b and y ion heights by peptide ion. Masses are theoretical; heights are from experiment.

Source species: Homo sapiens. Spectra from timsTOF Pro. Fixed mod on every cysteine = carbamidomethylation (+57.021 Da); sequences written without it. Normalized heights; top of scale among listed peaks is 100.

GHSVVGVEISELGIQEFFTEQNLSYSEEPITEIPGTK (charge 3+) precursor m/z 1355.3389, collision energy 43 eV
m/z 1201.09; int 100; ion b22(2+)
m/z 765.39; int 83; ion b8
m/z 955.55; int 66; ion y9
m/z 515.32; int 63; ion y5
m/z 402.23; int 54; ion y4
m/z 1094.55; int 50; ion b11
m/z 745.41; int 39; ion y7
m/z 878.47; int 14; ion b9

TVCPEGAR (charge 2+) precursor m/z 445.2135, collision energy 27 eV
m/z 303.18; int 100; ion y3
m/z 529.27; int 73; ion y5
m/z 361.15; int 70; ion b3
m/z 689.30; int 67; ion y6
m/z 788.37; int 46; ion y7

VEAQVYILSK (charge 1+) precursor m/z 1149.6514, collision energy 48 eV
m/z 229.12; int 100; ion b2
m/z 690.35; int 90; ion b6
m/z 347.23; int 79; ion y3
m/z 916.51; int 43; ion b8
m/z 803.43; int 25; ion b7

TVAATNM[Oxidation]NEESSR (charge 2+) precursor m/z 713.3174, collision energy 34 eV
m/z 272.16; int 100; ion b3
m/z 1225.51; int 89; ion y11
m/z 349.18; int 87; ion y3
m/z 478.23; int 83; ion y4
m/z 982.39; int 69; ion y8
m/z 607.27; int 49; ion y5
m/z 721.31; int 45; ion y6
m/z 1083.44; int 23; ion y9
m/z 1154.47; int 8; ion y10

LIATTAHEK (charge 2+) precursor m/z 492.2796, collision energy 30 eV
m/z 757.38; int 100; ion y7
m/z 686.35; int 46; ion y6
m/z 870.47; int 32; ion y8
m/z 585.30; int 29; ion y5
m/z 413.21; int 28; ion y3
m/z 484.25; int 14; ion y4

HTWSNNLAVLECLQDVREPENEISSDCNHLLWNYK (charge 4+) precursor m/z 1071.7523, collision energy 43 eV
m/z 568.80; int 100; ion b10(2+)
m/z 713.33; int 76; ion b12(2+)
m/z 1574.71; int 71; ion y25(2+)
m/z 853.40; int 68; ion b7
m/z 1196.57; int 66; ion b20(2+)
m/z 1536.69; int 62; ion y12
m/z 1136.58; int 58; ion b10
m/z 723.38; int 57; ion y5
m/z 1083.52; int 57; ion b18(2+)
m/z 1124.50; int 54; ion y18(2+)
m/z 1059.98; int 52; ion y17(2+)
m/z 424.22; int 43; ion y3
m/z 1087.57; int 43; ion y8
m/z 836.47; int 32; ion y6

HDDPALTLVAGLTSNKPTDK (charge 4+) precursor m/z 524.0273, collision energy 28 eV
m/z 368.12; int 100; ion b3
m/z 460.24; int 81; ion y4
m/z 536.21; int 76; ion b5
m/z 253.09; int 57; ion b2
m/z 530.79; int 51; ion y10(2+)
m/z 1060.56; int 45; ion y10
m/z 502.27; int 41; ion y9(2+)
m/z 615.84; int 38; ion y12(2+)
m/z 722.90; int 38; ion y14(2+)
m/z 445.73; int 37; ion y8(2+)
m/z 649.29; int 30; ion b6
m/z 672.38; int 30; ion y13(2+)
m/z 750.34; int 29; ion b7
m/z 1230.67; int 27; ion y12
m/z 1131.60; int 27; ion y11
m/z 465.17; int 26; ion b4
m/z 890.46; int 25; ion y8
m/z 702.38; int 25; ion y6
m/z 566.30; int 25; ion y11(2+)
m/z 432.22; int 22; ion b8(2+)
m/z 789.41; int 21; ion y7
m/z 588.34; int 20; ion y5
m/z 1003.54; int 18; ion y9
m/z 863.43; int 17; ion b8

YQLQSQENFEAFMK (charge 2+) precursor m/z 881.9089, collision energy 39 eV
m/z 1230.55; int 100; ion y10
m/z 292.13; int 87; ion b2
m/z 625.30; int 84; ion y5
m/z 1143.51; int 82; ion y9
m/z 1471.69; int 81; ion y12
m/z 278.15; int 72; ion y2
m/z 405.21; int 64; ion b3
m/z 1138.52; int 64; ion b9
m/z 425.22; int 62; ion y3
m/z 886.41; int 62; ion y7
m/z 1358.60; int 59; ion y11
m/z 1015.46; int 59; ion y8
m/z 748.36; int 57; ion b6
m/z 496.26; int 55; ion y4
m/z 1485.66; int 52; ion b12
m/z 620.30; int 49; ion b5
m/z 533.27; int 41; ion b4
m/z 877.41; int 33; ion b7
m/z 1338.60; int 19; ion b11
m/z 772.37; int 7; ion y6